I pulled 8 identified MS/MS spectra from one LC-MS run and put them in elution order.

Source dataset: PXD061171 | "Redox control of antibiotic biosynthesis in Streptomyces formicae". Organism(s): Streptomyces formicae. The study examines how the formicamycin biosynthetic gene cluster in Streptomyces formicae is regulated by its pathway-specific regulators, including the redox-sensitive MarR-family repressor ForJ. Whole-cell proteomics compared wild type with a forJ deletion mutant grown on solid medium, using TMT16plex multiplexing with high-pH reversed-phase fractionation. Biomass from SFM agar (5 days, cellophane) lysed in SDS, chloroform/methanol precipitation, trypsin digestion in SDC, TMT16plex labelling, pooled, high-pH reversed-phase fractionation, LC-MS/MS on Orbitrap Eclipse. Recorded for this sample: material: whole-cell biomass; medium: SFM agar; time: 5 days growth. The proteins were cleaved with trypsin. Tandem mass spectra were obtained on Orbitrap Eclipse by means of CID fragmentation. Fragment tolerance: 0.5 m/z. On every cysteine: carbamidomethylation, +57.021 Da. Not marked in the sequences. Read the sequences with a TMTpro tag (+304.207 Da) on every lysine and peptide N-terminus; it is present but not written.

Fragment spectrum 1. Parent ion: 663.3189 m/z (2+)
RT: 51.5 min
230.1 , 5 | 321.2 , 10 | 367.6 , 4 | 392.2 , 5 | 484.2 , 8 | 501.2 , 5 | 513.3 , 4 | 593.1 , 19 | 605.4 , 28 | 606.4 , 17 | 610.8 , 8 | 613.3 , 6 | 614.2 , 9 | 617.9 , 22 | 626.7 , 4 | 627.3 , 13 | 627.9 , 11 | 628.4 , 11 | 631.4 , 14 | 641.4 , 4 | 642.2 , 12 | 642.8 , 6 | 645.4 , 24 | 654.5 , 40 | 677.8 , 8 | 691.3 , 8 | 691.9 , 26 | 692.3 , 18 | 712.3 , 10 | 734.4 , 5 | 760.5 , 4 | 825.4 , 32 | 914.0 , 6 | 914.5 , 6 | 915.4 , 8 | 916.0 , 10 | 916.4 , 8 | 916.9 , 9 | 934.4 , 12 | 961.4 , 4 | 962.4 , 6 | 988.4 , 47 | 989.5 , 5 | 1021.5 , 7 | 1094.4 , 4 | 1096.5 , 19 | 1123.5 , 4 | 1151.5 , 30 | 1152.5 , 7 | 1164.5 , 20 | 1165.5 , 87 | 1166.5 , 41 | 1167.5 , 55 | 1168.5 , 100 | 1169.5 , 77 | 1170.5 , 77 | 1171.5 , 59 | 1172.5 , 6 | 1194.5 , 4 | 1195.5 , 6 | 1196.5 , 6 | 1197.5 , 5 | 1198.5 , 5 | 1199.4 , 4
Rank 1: SCCLYYR
Match probability: 0.90
Other contenders: n/a
Modified residues: only the fixed ones | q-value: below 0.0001 | Observed mass: 1324.623 Da
Annotated peaks:
230.1 , 5 = none | 321.2 , 10 = y(2)-17 | 367.6 , 4 = none | 392.2 , 5 = b(1) | 484.2 , 8 = y(3)-17 | 501.2 , 5 = y(3) | 513.3 , 4 = none | 593.1 , 19 = none | 605.4 , 28 = none | 606.4 , 17 = none | 610.8 , 8 = none | 613.3 , 6 = none | 614.2 , 9 = y(4) | 617.9 , 22 = none | 626.7 , 4 = none | 627.3 , 13 = none | 627.9 , 11 = none | 628.4 , 11 = none | 631.4 , 14 = none | 641.4 , 4 = none | 642.2 , 12 = none | 642.8 , 6 = none | 645.4 , 24 = none | 654.5 , 40 = prec-18(2+) | 677.8 , 8 = none | 691.3 , 8 = none | 691.9 , 26 = none | 692.3 , 18 = none | 712.3 , 10 = b(3) | 734.4 , 5 = none | 760.5 , 4 = none | 825.4 , 32 = b(4) | 914.0 , 6 = none | 914.5 , 6 = none | 915.4 , 8 = none | 916.0 , 10 = none | 916.4 , 8 = y(6)-18 | 916.9 , 9 = none | 934.4 , 12 = y(6) | 961.4 , 4 = none | 962.4 , 6 = none | 988.4 , 47 = b(5) | 989.5 , 5 = b(5)+i | 1021.5 , 7 = none | 1094.4 , 4 = none | 1096.5 , 19 = none | 1123.5 , 4 = a(6) | 1151.5 , 30 = b(6) | 1152.5 , 7 = b(6)+i | 1164.5 , 20 = none | 1165.5 , 87 = none | 1166.5 , 41 = none | 1167.5 , 55 = none | 1168.5 , 100 = none | 1169.5 , 77 = none | 1170.5 , 77 = none | 1171.5 , 59 = none | 1172.5 , 6 = none | 1194.5 , 4 = none | 1195.5 , 6 = none | 1196.5 , 6 = none | 1197.5 , 5 = none | 1198.5 , 5 = none | 1199.4 , 4 = none

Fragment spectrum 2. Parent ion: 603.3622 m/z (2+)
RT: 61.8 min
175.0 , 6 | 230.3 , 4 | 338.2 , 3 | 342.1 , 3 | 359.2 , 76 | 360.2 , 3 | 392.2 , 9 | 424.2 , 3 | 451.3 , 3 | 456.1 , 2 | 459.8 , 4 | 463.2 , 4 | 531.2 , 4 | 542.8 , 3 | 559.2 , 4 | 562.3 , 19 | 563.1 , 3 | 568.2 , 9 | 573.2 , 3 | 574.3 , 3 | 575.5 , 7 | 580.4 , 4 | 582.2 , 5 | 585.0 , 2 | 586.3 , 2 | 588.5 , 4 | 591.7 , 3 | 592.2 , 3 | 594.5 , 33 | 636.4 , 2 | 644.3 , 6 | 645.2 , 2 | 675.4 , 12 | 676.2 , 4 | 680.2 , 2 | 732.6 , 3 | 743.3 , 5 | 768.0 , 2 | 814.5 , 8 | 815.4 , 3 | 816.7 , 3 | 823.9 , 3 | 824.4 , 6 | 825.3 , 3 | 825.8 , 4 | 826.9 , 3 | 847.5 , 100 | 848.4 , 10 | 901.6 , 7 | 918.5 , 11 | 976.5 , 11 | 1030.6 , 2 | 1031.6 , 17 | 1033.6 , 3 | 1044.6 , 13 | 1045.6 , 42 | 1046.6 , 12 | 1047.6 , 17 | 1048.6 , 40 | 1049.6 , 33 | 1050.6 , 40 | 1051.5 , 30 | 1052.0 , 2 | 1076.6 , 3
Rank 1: SAVIGDALR
Match probability: 0.99
Other contenders: n/a
Modified residues: only the fixed ones | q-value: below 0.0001 | Observed mass: 1204.710 Da
Annotated peaks:
175.0 , 6 = y(1) | 230.3 , 4 = none | 338.2 , 3 = none | 342.1 , 3 = y(3)-17 | 359.2 , 76 = y(3) | 360.2 , 3 = y(3)+i | 392.2 , 9 = b(1) | 424.2 , 3 = none | 451.3 , 3 = none | 456.1 , 2 = none | 459.8 , 4 = none | 463.2 , 4 = b(2) | 531.2 , 4 = y(5) | 542.8 , 3 = none | 559.2 , 4 = none | 562.3 , 19 = b(3) | 563.1 , 3 = none | 568.2 , 9 = none | 573.2 , 3 = none | 574.3 , 3 = none | 575.5 , 7 = none | 580.4 , 4 = none | 582.2 , 5 = none | 585.0 , 2 = none | 586.3 , 2 = none | 588.5 , 4 = none | 591.7 , 3 = none | 592.2 , 3 = none | 594.5 , 33 = prec-18(2+) | 636.4 , 2 = none | 644.3 , 6 = y(6) | 645.2 , 2 = y(6)+i | 675.4 , 12 = b(4) | 676.2 , 4 = b(4)+i | 680.2 , 2 = none | 732.6 , 3 = b(5) | 743.3 , 5 = y(7) | 768.0 , 2 = none | 814.5 , 8 = y(8) | 815.4 , 3 = y(8)+i | 816.7 , 3 = none | 823.9 , 3 = none | 824.4 , 6 = none | 825.3 , 3 = none | 825.8 , 4 = none | 826.9 , 3 = none | 847.5 , 100 = b(6) | 848.4 , 10 = b(6)+i | 901.6 , 7 = none | 918.5 , 11 = b(7) | 976.5 , 11 = none | 1030.6 , 2 = none | 1031.6 , 17 = b(8) | 1033.6 , 3 = none | 1044.6 , 13 = none | 1045.6 , 42 = none | 1046.6 , 12 = none | 1047.6 , 17 = none | 1048.6 , 40 = none | 1049.6 , 33 = none | 1050.6 , 40 = none | 1051.5 , 30 = none | 1052.0 , 2 = none | 1076.6 , 3 = none

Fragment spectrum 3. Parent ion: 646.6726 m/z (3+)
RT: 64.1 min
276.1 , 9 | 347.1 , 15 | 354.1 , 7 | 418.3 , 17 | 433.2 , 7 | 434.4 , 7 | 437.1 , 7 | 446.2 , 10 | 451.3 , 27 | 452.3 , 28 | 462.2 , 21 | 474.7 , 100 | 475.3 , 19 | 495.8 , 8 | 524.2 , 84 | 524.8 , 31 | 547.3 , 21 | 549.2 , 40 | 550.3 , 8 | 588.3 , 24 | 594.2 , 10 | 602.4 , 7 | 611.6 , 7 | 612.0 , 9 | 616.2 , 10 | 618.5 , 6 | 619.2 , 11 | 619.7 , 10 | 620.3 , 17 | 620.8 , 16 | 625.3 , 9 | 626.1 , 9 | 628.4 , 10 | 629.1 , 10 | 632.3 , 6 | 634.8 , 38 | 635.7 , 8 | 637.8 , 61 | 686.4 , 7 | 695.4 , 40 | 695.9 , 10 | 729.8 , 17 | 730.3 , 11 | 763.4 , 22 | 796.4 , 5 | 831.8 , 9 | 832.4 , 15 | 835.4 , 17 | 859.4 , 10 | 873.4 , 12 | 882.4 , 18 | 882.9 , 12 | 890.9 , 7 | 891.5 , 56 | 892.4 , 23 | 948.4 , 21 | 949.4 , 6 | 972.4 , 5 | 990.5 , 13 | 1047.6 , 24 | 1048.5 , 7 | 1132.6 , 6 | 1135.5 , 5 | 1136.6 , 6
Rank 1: QNCQLVQLTSDATR
Match probability: 0.99
Other contenders: n/a
Modified residues: only the fixed ones | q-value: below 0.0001 | Observed mass: 1936.996 Da
Annotated peaks:
276.1 , 9 = y(2) | 347.1 , 15 = y(3) | 354.1 , 7 = none | 418.3 , 17 = none | 433.2 , 7 = b(1) | 434.4 , 7 = none | 437.1 , 7 = none | 446.2 , 10 = y(8)(2+) | 451.3 , 27 = none | 452.3 , 28 = none | 462.2 , 21 = y(4) | 474.7 , 100 = b(5)(2+) | 475.3 , 19 = none | 495.8 , 8 = y(9)(2+) | 524.2 , 84 = b(6)(2+) | 524.8 , 31 = none | 547.3 , 21 = b(2) | 549.2 , 40 = y(5) | 550.3 , 8 = y(5)+i | 588.3 , 24 = b(7)(2+) | 594.2 , 10 = none | 602.4 , 7 = none | 611.6 , 7 = none | 612.0 , 9 = none | 616.2 , 10 = y(11)(2+) | 618.5 , 6 = none | 619.2 , 11 = none | 619.7 , 10 = none | 620.3 , 17 = none | 620.8 , 16 = none | 625.3 , 9 = none | 626.1 , 9 = none | 628.4 , 10 = none | 629.1 , 10 = none | 632.3 , 6 = y(6)-18 | 634.8 , 38 = none | 635.7 , 8 = none | 637.8 , 61 = none | 686.4 , 7 = b(9)-18(2+) | 695.4 , 40 = b(9)(2+) | 695.9 , 10 = none | 729.8 , 17 = none | 730.3 , 11 = none | 763.4 , 22 = y(7) | 796.4 , 5 = b(11)(2+) | 831.8 , 9 = none | 832.4 , 15 = b(12)(2+) | 835.4 , 17 = b(4) | 859.4 , 10 = none | 873.4 , 12 = b(13)-18(2+) or y(8)-18 | 882.4 , 18 = b(13)(2+) | 882.9 , 12 = none | 890.9 , 7 = none | 891.5 , 56 = y(8) | 892.4 , 23 = y(8)+i | 948.4 , 21 = b(5) | 949.4 , 6 = b(5)+i | 972.4 , 5 = y(9)-18 | 990.5 , 13 = y(9) | 1047.6 , 24 = b(6) | 1048.5 , 7 = b(6)+i | 1132.6 , 6 = none | 1135.5 , 5 = none | 1136.6 , 6 = none

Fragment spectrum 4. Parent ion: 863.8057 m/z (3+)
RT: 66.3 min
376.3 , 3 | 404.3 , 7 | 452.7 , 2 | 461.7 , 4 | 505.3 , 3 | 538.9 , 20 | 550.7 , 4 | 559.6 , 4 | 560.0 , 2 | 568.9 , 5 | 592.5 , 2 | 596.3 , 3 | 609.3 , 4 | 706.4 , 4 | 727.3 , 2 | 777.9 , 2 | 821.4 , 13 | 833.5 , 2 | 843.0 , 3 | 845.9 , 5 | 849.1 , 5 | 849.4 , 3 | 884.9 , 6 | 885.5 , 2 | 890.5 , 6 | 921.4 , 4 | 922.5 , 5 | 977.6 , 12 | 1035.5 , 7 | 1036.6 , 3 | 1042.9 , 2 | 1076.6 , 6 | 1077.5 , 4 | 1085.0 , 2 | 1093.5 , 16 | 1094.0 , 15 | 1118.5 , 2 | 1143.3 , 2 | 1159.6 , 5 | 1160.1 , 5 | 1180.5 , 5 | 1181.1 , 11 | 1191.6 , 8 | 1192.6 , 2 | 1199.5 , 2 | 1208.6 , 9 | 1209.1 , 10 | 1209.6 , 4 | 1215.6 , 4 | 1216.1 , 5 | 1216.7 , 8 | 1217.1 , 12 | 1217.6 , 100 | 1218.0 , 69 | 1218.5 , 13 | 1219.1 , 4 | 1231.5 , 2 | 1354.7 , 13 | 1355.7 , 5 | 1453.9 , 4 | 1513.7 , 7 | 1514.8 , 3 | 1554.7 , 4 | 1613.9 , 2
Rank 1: VTSNDTLTVYDVSGEKPR
Match probability: 0.99
Other contenders: n/a
Modified residues: only the fixed ones | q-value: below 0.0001 | Observed mass: 2588.395 Da
Annotated peaks:
376.3 , 3 = a(1) | 404.3 , 7 = b(1) | 452.7 , 2 = none | 461.7 , 4 = none | 505.3 , 3 = b(2) | 538.9 , 20 = y(7)(2+) | 550.7 , 4 = none | 559.6 , 4 = none | 560.0 , 2 = none | 568.9 , 5 = none | 592.5 , 2 = b(3) | 596.3 , 3 = y(8)(2+) | 609.3 , 4 = b(9)-18(2+) | 706.4 , 4 = b(4) | 727.3 , 2 = y(10)(2+) | 777.9 , 2 = y(11)(2+) | 821.4 , 13 = b(5) | 833.5 , 2 = y(4) | 843.0 , 3 = none | 845.9 , 5 = none | 849.1 , 5 = none | 849.4 , 3 = none | 884.9 , 6 = y(13)(2+) | 885.5 , 2 = none | 890.5 , 6 = y(5) | 921.4 , 4 = none | 922.5 , 5 = b(6) | 977.6 , 12 = y(6) | 1035.5 , 7 = b(7) | 1036.6 , 3 = b(7)+i | 1042.9 , 2 = y(16)(2+) | 1076.6 , 6 = y(7) | 1077.5 , 4 = y(7)+i | 1085.0 , 2 = none | 1093.5 , 16 = y(17)(2+) | 1094.0 , 15 = none | 1118.5 , 2 = b(8)-18 | 1143.3 , 2 = none | 1159.6 , 5 = b(16)(2+) | 1160.1 , 5 = none | 1180.5 , 5 = none | 1181.1 , 11 = none | 1191.6 , 8 = y(8) | 1192.6 , 2 = y(8)+i | 1199.5 , 2 = none | 1208.6 , 9 = b(17)(2+) | 1209.1 , 10 = none | 1209.6 , 4 = none | 1215.6 , 4 = none | 1216.1 , 5 = none | 1216.7 , 8 = none | 1217.1 , 12 = none | 1217.6 , 100 = b(9)-18 | 1218.0 , 69 = none | 1218.5 , 13 = none | 1219.1 , 4 = none | 1231.5 , 2 = none | 1354.7 , 13 = y(9) | 1355.7 , 5 = y(9)+i | 1453.9 , 4 = y(10) | 1513.7 , 7 = b(11) | 1514.8 , 3 = b(11)+i | 1554.7 , 4 = y(11) | 1613.9 , 2 = none

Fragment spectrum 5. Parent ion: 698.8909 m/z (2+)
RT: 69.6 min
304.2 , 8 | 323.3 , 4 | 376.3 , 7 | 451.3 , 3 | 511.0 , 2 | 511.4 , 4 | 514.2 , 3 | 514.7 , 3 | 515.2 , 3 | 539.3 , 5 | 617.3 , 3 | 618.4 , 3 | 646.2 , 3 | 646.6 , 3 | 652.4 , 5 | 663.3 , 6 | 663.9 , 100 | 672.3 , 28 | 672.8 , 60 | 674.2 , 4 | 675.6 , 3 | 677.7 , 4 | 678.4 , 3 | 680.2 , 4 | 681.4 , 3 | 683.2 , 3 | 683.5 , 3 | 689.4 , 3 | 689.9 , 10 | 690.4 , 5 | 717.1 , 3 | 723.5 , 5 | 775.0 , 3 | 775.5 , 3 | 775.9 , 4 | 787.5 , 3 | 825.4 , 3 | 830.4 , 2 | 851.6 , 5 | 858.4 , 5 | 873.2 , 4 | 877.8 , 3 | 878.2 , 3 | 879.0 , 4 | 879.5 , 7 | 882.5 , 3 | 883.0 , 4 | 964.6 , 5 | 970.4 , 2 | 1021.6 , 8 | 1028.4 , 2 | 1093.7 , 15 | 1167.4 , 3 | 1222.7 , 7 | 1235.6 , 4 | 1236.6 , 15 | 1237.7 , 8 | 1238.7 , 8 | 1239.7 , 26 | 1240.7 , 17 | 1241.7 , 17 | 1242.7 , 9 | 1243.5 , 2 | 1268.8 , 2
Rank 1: AYLAQLEER
Match probability: 0.90
Other contenders: n/a
Modified residues: only the fixed ones | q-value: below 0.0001 | Observed mass: 1395.767 Da
Annotated peaks:
304.2 , 8 = y(2) | 323.3 , 4 = none | 376.3 , 7 = b(1) | 451.3 , 3 = none | 511.0 , 2 = none | 511.4 , 4 = none | 514.2 , 3 = none | 514.7 , 3 = none | 515.2 , 3 = none | 539.3 , 5 = b(2) | 617.3 , 3 = none | 618.4 , 3 = none | 646.2 , 3 = none | 646.6 , 3 = none | 652.4 , 5 = b(3) | 663.3 , 6 = none | 663.9 , 100 = none | 672.3 , 28 = none | 672.8 , 60 = none | 674.2 , 4 = none | 675.6 , 3 = none | 677.7 , 4 = none | 678.4 , 3 = none | 680.2 , 4 = none | 681.4 , 3 = none | 683.2 , 3 = none | 683.5 , 3 = none | 689.4 , 3 = none | 689.9 , 10 = prec-18(2+) | 690.4 , 5 = none | 717.1 , 3 = none | 723.5 , 5 = b(4) | 775.0 , 3 = none | 775.5 , 3 = none | 775.9 , 4 = none | 787.5 , 3 = none | 825.4 , 3 = none | 830.4 , 2 = none | 851.6 , 5 = b(5) | 858.4 , 5 = y(7) | 873.2 , 4 = none | 877.8 , 3 = none | 878.2 , 3 = none | 879.0 , 4 = none | 879.5 , 7 = none | 882.5 , 3 = none | 883.0 , 4 = none | 964.6 , 5 = b(6) | 970.4 , 2 = none | 1021.6 , 8 = y(8) | 1028.4 , 2 = none | 1093.7 , 15 = b(7) | 1167.4 , 3 = none | 1222.7 , 7 = b(8) | 1235.6 , 4 = none | 1236.6 , 15 = none | 1237.7 , 8 = none | 1238.7 , 8 = none | 1239.7 , 26 = none | 1240.7 , 17 = none | 1241.7 , 17 = none | 1242.7 , 9 = none | 1243.5 , 2 = none | 1268.8 , 2 = none

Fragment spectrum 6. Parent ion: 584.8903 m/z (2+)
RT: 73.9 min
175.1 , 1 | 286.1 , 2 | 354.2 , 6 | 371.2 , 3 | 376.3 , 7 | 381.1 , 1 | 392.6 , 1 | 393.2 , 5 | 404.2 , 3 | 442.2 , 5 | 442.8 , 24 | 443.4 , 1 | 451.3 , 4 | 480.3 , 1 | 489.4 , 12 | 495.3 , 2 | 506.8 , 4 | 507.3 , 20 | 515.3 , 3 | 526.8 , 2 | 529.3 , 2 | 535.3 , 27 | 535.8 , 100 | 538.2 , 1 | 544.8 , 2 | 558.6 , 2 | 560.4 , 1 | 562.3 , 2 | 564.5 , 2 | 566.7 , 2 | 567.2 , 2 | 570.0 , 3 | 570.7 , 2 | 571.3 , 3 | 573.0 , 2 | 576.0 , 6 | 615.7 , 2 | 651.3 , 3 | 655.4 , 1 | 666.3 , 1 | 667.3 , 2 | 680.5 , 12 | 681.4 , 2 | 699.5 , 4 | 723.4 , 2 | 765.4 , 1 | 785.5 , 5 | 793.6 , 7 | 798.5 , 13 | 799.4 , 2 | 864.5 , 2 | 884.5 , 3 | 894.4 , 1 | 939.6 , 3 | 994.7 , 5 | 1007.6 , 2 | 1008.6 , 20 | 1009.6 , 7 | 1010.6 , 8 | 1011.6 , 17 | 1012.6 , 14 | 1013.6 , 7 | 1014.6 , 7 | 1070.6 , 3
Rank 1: ALPIVPVR
Match probability: 0.90
Other contenders: n/a
Modified residues: only the fixed ones | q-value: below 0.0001 | Observed mass: 1167.766 Da
Annotated peaks:
175.1 , 1 = none | 286.1 , 2 = none | 354.2 , 6 = y(3)-17 | 371.2 , 3 = y(3) | 376.3 , 7 = b(1) | 381.1 , 1 = none | 392.6 , 1 = none | 393.2 , 5 = none | 404.2 , 3 = none | 442.2 , 5 = none | 442.8 , 24 = none | 443.4 , 1 = none | 451.3 , 4 = none | 480.3 , 1 = none | 489.4 , 12 = b(2) | 495.3 , 2 = none | 506.8 , 4 = none | 507.3 , 20 = none | 515.3 , 3 = none | 526.8 , 2 = none | 529.3 , 2 = none | 535.3 , 27 = none | 535.8 , 100 = none | 538.2 , 1 = none | 544.8 , 2 = none | 558.6 , 2 = none | 560.4 , 1 = none | 562.3 , 2 = none | 564.5 , 2 = none | 566.7 , 2 = none | 567.2 , 2 = none | 570.0 , 3 = none | 570.7 , 2 = none | 571.3 , 3 = none | 573.0 , 2 = none | 576.0 , 6 = prec-18(2+) | 615.7 , 2 = none | 651.3 , 3 = none | 655.4 , 1 = none | 666.3 , 1 = none | 667.3 , 2 = none | 680.5 , 12 = y(6) | 681.4 , 2 = y(6)+i | 699.5 , 4 = b(4) | 723.4 , 2 = none | 765.4 , 1 = none | 785.5 , 5 = none | 793.6 , 7 = y(7) | 798.5 , 13 = b(5) | 799.4 , 2 = b(5)+i | 864.5 , 2 = none | 884.5 , 3 = none | 894.4 , 1 = none | 939.6 , 3 = none | 994.7 , 5 = b(7) | 1007.6 , 2 = none | 1008.6 , 20 = none | 1009.6 , 7 = none | 1010.6 , 8 = none | 1011.6 , 17 = none | 1012.6 , 14 = none | 1013.6 , 7 = none | 1014.6 , 7 = none | 1070.6 , 3 = none

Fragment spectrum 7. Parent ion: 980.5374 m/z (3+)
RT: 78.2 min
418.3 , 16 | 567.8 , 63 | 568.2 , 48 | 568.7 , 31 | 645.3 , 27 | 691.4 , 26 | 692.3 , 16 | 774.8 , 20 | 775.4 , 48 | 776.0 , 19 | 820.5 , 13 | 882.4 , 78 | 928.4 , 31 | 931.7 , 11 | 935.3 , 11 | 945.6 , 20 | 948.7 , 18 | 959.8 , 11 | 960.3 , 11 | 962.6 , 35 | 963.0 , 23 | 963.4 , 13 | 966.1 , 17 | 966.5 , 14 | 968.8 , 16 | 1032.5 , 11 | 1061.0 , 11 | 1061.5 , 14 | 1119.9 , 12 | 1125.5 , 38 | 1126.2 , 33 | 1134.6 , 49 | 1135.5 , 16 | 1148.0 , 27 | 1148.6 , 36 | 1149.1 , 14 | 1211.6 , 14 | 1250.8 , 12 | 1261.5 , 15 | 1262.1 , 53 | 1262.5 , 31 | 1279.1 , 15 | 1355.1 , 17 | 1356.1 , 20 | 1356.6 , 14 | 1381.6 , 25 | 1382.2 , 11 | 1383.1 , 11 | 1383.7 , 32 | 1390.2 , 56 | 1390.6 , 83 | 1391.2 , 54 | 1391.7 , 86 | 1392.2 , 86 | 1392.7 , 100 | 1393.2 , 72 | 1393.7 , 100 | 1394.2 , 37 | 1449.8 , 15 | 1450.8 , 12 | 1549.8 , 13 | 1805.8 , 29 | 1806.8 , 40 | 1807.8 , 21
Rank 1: ITGDEGAGGTLDVSLDGKPYPLR
Match probability: 0.99
Other contenders: n/a
Modified residues: only the fixed ones | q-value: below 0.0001 | Observed mass: 2938.590 Da
Annotated peaks:
418.3 , 16 = b(1) | 567.8 , 63 = y(7)(2+) | 568.2 , 48 = none | 568.7 , 31 = none | 645.3 , 27 = y(5) | 691.4 , 26 = b(4) | 692.3 , 16 = none | 774.8 , 20 = none | 775.4 , 48 = y(11)(2+) | 776.0 , 19 = none | 820.5 , 13 = b(5) | 882.4 , 78 = none | 928.4 , 31 = none | 931.7 , 11 = none | 935.3 , 11 = none | 945.6 , 20 = none | 948.7 , 18 = none | 959.8 , 11 = none | 960.3 , 11 = none | 962.6 , 35 = none | 963.0 , 23 = none | 963.4 , 13 = none | 966.1 , 17 = none | 966.5 , 14 = none | 968.8 , 16 = none | 1032.5 , 11 = y(17)(2+) | 1061.0 , 11 = y(18)(2+) | 1061.5 , 14 = none | 1119.9 , 12 = none | 1125.5 , 38 = y(19)(2+) | 1126.2 , 33 = none | 1134.6 , 49 = y(7) | 1135.5 , 16 = y(7)+i | 1148.0 , 27 = none | 1148.6 , 36 = b(18)(2+) | 1149.1 , 14 = none | 1211.6 , 14 = y(21)(2+) | 1250.8 , 12 = none | 1261.5 , 15 = none | 1262.1 , 53 = y(22)(2+) | 1262.5 , 31 = none | 1279.1 , 15 = none | 1355.1 , 17 = none | 1356.1 , 20 = none | 1356.6 , 14 = none | 1381.6 , 25 = none | 1382.2 , 11 = none | 1383.1 , 11 = none | 1383.7 , 32 = b(22)(2+) | 1390.2 , 56 = none | 1390.6 , 83 = none | 1391.2 , 54 = none | 1391.7 , 86 = b(12) | 1392.2 , 86 = none | 1392.7 , 100 = none | 1393.2 , 72 = none | 1393.7 , 100 = none | 1394.2 , 37 = none | 1449.8 , 15 = y(10) | 1450.8 , 12 = y(10)+i | 1549.8 , 13 = none | 1805.8 , 29 = b(16) | 1806.8 , 40 = none | 1807.8 , 21 = none

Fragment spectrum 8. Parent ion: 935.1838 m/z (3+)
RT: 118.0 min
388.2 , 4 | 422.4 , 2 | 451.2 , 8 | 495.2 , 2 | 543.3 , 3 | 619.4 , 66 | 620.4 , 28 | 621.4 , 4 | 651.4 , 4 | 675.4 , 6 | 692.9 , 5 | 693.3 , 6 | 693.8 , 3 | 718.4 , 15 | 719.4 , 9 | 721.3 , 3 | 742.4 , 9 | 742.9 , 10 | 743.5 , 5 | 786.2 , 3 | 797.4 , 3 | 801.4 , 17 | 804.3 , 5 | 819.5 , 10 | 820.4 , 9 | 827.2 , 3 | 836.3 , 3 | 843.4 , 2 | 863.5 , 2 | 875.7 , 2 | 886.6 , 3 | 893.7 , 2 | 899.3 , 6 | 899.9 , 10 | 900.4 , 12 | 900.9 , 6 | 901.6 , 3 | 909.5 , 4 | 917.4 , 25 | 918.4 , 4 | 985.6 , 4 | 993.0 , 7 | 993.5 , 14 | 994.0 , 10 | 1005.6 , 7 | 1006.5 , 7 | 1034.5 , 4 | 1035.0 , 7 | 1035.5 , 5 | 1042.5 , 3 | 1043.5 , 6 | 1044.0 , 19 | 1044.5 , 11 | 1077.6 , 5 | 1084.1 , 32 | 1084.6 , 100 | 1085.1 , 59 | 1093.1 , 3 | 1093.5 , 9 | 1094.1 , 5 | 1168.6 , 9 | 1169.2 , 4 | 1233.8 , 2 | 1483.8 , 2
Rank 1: AWPLLEAADLVSDLWTVPAYLR
Match probability: 0.90
Other contenders: n/a
Modified residues: only the fixed ones | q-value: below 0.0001 | Observed mass: 2802.530 Da
Annotated peaks:
388.2 , 4 = none | 422.4 , 2 = none | 451.2 , 8 = y(3) | 495.2 , 2 = none | 543.3 , 3 = none | 619.4 , 66 = y(5) | 620.4 , 28 = y(5)+i | 621.4 , 4 = none | 651.4 , 4 = none | 675.4 , 6 = none | 692.9 , 5 = none | 693.3 , 6 = none | 693.8 , 3 = none | 718.4 , 15 = y(6) | 719.4 , 9 = none | 721.3 , 3 = none | 742.4 , 9 = none | 742.9 , 10 = b(11)(2+) | 743.5 , 5 = none | 786.2 , 3 = b(12)(2+) | 797.4 , 3 = none | 801.4 , 17 = y(7)-18 | 804.3 , 5 = none | 819.5 , 10 = y(7) | 820.4 , 9 = none | 827.2 , 3 = none | 836.3 , 3 = none | 843.4 , 2 = b(13)(2+) | 863.5 , 2 = none | 875.7 , 2 = none | 886.6 , 3 = none | 893.7 , 2 = none | 899.3 , 6 = none | 899.9 , 10 = none | 900.4 , 12 = b(14)(2+) | 900.9 , 6 = none | 901.6 , 3 = none | 909.5 , 4 = none | 917.4 , 25 = none | 918.4 , 4 = none | 985.6 , 4 = none | 993.0 , 7 = none | 993.5 , 14 = b(15)(2+) | 994.0 , 10 = none | 1005.6 , 7 = y(8) | 1006.5 , 7 = none | 1034.5 , 4 = b(16)-18(2+) | 1035.0 , 7 = none | 1035.5 , 5 = none | 1042.5 , 3 = none | 1043.5 , 6 = none | 1044.0 , 19 = b(16)(2+) | 1044.5 , 11 = none | 1077.6 , 5 = none | 1084.1 , 32 = none | 1084.6 , 100 = b(17)-18(2+) | 1085.1 , 59 = none | 1093.1 , 3 = none | 1093.5 , 9 = b(17)(2+) | 1094.1 , 5 = none | 1168.6 , 9 = b(19)-18(2+) or b(19)-17(2+) | 1169.2 , 4 = none | 1233.8 , 2 = y(10) | 1483.8 , 2 = b(11)